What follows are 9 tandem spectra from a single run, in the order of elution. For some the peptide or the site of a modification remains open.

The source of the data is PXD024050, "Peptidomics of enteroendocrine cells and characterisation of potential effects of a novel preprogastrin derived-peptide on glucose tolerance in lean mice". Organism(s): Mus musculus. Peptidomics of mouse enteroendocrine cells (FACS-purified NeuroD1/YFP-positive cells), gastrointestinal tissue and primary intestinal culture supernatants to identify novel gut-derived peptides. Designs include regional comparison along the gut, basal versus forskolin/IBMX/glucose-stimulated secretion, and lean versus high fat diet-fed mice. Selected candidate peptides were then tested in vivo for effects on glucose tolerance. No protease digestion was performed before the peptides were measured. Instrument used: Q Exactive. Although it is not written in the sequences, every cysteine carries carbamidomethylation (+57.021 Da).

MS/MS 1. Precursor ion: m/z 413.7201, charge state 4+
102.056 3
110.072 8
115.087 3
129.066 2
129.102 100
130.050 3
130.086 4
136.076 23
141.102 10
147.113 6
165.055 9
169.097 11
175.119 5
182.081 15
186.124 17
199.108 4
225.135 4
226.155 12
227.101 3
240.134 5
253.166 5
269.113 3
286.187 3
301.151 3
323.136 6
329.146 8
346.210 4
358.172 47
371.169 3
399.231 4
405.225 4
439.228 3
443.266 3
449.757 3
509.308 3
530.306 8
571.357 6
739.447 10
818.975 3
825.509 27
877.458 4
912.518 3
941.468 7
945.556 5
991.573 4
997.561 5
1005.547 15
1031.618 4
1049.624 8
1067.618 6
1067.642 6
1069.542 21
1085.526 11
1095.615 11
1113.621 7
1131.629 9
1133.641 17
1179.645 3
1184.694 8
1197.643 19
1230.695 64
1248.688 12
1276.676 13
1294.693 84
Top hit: GKGDPKKPRGKM[Oxidation]SSY, probability 98%
Theoretical neutral mass: 1650.8512 Da
Matched intensity: 48%
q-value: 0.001
Observed mass: 1650.851 Da
Fragment matches: 136.076 Imm-Y | 169.097 b2-NH3 | 182.081 y1 | 186.124 b2 | 225.135 b3-H2O | 269.113 y2 | 301.151 int(KGD) | 358.172 b4 | 877.458 y8-CH4SO | 1005.547 y9-CH4SO | 1069.542 y9 | 1133.641 y10-CH4SO | 1197.643 y10 | 1230.695 y11-CH4SO | 1276.676 y11-H2O | 1294.693 y11

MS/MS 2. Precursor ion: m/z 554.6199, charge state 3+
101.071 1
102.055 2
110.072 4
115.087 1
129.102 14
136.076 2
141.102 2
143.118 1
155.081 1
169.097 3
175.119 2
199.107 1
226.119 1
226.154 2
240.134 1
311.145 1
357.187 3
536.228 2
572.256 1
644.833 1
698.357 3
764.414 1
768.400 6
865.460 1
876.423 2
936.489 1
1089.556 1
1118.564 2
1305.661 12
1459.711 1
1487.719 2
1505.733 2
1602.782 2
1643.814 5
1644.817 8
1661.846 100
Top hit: RAEPPGREAPGPAGSGR, probability 90%
Theoretical neutral mass: 1660.8394 Da
Matched intensity: 67%
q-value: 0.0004
Observed mass: 1660.838 Da
Fragment matches: 102.055 Imm-E | 175.119 y1 | 357.187 b3 | 698.357 y8 | 764.414 b7 | 876.423 b8-NH3 | 1118.564 b11 | 1305.661 y14 | 1487.719 b16 | 1505.733 y16 | 1661.846 precursor

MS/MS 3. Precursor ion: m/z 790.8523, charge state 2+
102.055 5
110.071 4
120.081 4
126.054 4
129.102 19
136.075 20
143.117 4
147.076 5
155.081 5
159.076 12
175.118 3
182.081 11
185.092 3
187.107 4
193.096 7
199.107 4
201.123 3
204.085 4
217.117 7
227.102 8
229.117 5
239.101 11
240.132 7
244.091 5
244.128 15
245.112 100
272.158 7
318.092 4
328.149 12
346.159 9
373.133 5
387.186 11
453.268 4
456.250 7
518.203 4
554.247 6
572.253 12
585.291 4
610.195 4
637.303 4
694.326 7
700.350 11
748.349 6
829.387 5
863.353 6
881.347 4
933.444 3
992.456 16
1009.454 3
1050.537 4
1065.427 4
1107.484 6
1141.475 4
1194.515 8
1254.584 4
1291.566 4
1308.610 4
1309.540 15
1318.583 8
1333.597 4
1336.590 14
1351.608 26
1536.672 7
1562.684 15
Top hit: TGIDSDYEKPETPE, probability 99%
Theoretical neutral mass: 1579.6890 Da
Matched intensity: 55%
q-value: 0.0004
Observed mass: 1579.690 Da
Fragment matches: 102.055 Imm-E | 136.075 Imm-Y | 159.076 b2 | 199.107 int(TP) | 201.123 int(ID-CO) | 227.102 y2-H2O | 229.117 int(ID) | 245.112 y2 | 272.158 b3 | 318.092 int(DSD) | 328.149 y3-H2O | 346.159 y3 | 387.186 b4 | 554.247 y9^2+ | 572.253 y5 | 700.350 y6 | 829.387 y7 | 881.347 b8 | 992.456 y8 | 1009.454 b9 | 1107.484 y9 | 1194.515 y10 | 1309.540 y11 | 1318.583 b12-H2O | 1336.590 b12

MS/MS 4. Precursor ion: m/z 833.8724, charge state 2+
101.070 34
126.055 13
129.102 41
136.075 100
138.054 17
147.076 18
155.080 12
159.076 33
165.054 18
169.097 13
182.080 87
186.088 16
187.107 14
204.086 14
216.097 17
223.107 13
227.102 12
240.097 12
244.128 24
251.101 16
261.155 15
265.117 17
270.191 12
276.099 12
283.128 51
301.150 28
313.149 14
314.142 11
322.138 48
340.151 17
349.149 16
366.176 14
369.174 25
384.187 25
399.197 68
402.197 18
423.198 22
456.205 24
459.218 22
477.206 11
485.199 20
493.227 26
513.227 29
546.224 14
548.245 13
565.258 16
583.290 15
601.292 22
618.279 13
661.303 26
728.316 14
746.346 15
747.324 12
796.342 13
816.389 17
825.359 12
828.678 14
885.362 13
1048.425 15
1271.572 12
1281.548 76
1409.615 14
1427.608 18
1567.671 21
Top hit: AQTTQAYGQQSYGTY, probability 90%
Theoretical neutral mass: 1665.7271 Da
Matched intensity: 43%
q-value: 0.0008
Observed mass: 1665.730 Da
Fragment matches: 101.070 Imm-Q | 136.075 Imm-Y | 182.080 y1 | 265.117 y2-H2O | 283.128 y2 | 301.150 b3 | 314.142 int(GQQ) | 322.138 y3-H2O | 340.151 y3 | 349.149 int(YGQ) | 384.187 b4-H2O | 402.197 b4 | 459.218 int(QTTQ) | 477.206 int(YGQQ) | 485.199 y4-H2O | 513.227 b5-NH3 | 601.292 b6 | 746.346 b7-H2O | 747.324 b7-NH3 | 825.359 precursor-NH3^2+ | 885.362 y8-H2O | 1048.425 y9-H2O

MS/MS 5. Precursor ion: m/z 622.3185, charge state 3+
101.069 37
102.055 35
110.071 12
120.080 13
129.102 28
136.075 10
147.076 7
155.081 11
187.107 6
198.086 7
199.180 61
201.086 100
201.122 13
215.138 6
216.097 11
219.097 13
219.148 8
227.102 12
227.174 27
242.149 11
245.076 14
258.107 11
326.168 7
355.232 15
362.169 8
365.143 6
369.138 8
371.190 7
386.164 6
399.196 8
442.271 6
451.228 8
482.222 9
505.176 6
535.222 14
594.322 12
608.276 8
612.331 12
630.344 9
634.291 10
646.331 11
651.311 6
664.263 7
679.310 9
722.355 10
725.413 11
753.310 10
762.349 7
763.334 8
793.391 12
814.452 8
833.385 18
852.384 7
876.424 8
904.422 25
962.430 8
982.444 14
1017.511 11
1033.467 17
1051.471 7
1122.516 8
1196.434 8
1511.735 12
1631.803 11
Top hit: LLQSSTIAAQVHDGPQEA, probability 99%
Theoretical neutral mass: 1863.9327 Da
Matched intensity: 43%
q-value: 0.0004
Observed mass: 1863.934 Da
Fragment matches: 102.055 Imm-E | 110.071 Imm-H | 199.180 a2 | 201.086 y2-H2O | 219.097 y2 | 227.174 b2 | 355.232 b3 | 442.271 b4 | 612.331 b6-H2O | 630.344 b6 | 725.413 b7-H2O | 753.310 y7 | 814.452 b8 | 852.384 y8 | 876.424 y17^2+ | 962.430 y9-H2O | 1033.467 y10-H2O | 1051.471 y10 | 1122.516 y11

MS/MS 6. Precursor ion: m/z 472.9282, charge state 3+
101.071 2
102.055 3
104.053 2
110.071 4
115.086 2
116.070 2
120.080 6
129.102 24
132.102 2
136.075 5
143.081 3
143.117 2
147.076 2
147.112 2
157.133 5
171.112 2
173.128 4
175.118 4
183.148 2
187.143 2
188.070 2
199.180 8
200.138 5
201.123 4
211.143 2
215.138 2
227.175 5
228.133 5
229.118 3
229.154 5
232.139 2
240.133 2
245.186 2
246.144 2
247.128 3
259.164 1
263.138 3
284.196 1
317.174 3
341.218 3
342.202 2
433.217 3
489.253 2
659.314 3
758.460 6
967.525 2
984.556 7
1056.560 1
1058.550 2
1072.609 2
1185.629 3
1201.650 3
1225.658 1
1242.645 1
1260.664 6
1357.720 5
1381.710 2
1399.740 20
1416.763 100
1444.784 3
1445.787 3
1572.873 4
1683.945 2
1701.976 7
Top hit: RFEPEKLREGR, probability 90%
Theoretical neutral mass: 1415.7633 Da
Matched intensity: 44%
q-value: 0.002
Observed mass: 1415.763 Da
Fragment matches: 102.055 Imm-E | 120.080 Imm-F | 175.118 y1 | 232.139 y2 | 433.217 b3 | 659.314 b5 | 758.460 y6 | 967.525 y8-NH3 | 984.556 y8 | 1185.629 b9 | 1242.645 b10 | 1260.664 y10 | 1416.763 precursor

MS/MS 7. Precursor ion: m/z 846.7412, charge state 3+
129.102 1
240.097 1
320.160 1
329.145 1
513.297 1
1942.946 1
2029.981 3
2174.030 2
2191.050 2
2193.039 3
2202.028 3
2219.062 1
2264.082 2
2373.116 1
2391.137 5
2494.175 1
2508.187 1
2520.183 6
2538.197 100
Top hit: [Acetyl]-SQAYSSSQRVSSYRRTFGGAPGF, probability 60%; or another sequence or form, probability 40%
Observed mass: 2537.202 Da
Fragment matches: 240.097 b2-H2O | 320.160 y3 | 329.145 b3 | 1942.946 y18-NH3 | 2029.981 y19-NH3 | 2191.050 a20 | 2193.039 y20-NH3 | 2202.028 b20-NH3 | 2219.062 b20 | 2264.082 y21-NH3 | 2373.116 b22 | 2391.137 y22-H2O | 2538.197 precursor

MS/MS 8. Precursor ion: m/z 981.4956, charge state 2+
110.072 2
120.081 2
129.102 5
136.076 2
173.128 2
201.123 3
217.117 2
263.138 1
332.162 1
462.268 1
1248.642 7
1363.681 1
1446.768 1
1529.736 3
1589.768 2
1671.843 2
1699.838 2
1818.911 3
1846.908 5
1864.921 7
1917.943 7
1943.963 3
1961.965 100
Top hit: TVTAPEDTRRICEGLFP, probability 90%
Theoretical neutral mass: 1960.9677 Da
Matched intensity: 81%
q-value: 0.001
Observed mass: 1960.977 Da
Fragment matches: 120.081 Imm-F | 173.128 a2 | 201.123 b2 | 263.138 y2 | 1248.642 y10 | 1363.681 y11 | 1529.736 b13 | 1589.768 y13 | 1671.843 a15 | 1699.838 b15 | 1818.911 a16 | 1846.908 b16 | 1961.965 precursor

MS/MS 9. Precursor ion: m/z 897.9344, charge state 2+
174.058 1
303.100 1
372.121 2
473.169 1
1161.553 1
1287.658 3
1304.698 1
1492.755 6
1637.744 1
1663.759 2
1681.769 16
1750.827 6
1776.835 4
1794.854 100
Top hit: [Acetyl]-MESTPFNRRQWTSL, probability 90%
Theoretical neutral mass: 1793.8519 Da
Matched intensity: 81%
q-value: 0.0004
Observed mass: 1793.854 Da
Fragment matches: 174.058 b1 | 303.100 b2 | 372.121 b3-H2O | 473.169 b4-H2O | 1161.553 b9 | 1287.658 y10-NH3 | 1492.755 y12 | 1663.759 b13 | 1794.854 precursor